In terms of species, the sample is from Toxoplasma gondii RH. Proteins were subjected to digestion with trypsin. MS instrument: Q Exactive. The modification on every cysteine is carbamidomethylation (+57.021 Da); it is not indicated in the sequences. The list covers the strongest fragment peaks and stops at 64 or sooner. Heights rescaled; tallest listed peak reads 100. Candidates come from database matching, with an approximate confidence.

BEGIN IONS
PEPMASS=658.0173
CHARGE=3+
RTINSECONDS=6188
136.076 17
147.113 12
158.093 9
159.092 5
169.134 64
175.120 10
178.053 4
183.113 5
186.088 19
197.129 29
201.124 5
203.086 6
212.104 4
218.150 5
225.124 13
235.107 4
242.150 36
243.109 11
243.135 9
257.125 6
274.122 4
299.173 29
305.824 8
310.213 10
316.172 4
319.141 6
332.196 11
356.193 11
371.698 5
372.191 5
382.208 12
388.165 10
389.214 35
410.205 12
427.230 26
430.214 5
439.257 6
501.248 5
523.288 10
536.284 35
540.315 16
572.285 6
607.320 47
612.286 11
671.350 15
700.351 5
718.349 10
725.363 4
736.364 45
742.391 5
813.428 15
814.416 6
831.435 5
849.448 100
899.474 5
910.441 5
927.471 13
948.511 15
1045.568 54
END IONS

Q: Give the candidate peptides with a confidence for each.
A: IQNAIMAANPVLEAFGNAK
Probability: 99%
Other candidates: none close

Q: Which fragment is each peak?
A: 147.113: y_1, 158.093: int NA-CO, 169.134: int PV-CO, 186.088: int NA, 197.129: int PV, 201.124: y_2-NH3, 203.086: int MA, 212.104: int NP, 218.150: y_2, 225.124: b_2-NH3, 242.150: b_2, 243.109: int QN, 243.135: int LE, 257.125: int AAN, 274.122: int MAA, 299.173: int NAI, 310.213: int PVL, 316.172: int AIM, 319.141: int FGN, 332.196: y_3, 356.193: b_3, 372.191: y_4-NH3, 382.208: int ANPV, 388.165: int MAAN, 389.214: y_4, 410.205: b_4-NH3, 427.230: b_4, 430.214: int NAIM, 439.257: int PVLE, 523.288: y_10^2, 536.284: y_5, 540.315: b_5, 607.320: y_6, 671.350: b_6, 718.349: y_7-H2O, 725.363: b_7-NH3, 736.364: y_7, 742.391: b_7, 813.428: b_8, 831.435: y_8-H2O, 849.448: y_8, 899.474: a_9, 910.441: b_9-NH3, 927.471: b_9, 948.511: y_9, 1045.568: y_10

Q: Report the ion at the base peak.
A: The peak at m/z 849.448 belongs to y_8, i.e. the last 8 residues (LEAFGNAK), charge 1+.

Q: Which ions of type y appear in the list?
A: y1, y2, y3, y4, y5, y6, y7, y8, y9 and y10.

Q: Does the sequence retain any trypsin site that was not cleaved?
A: Missed cleavages: none.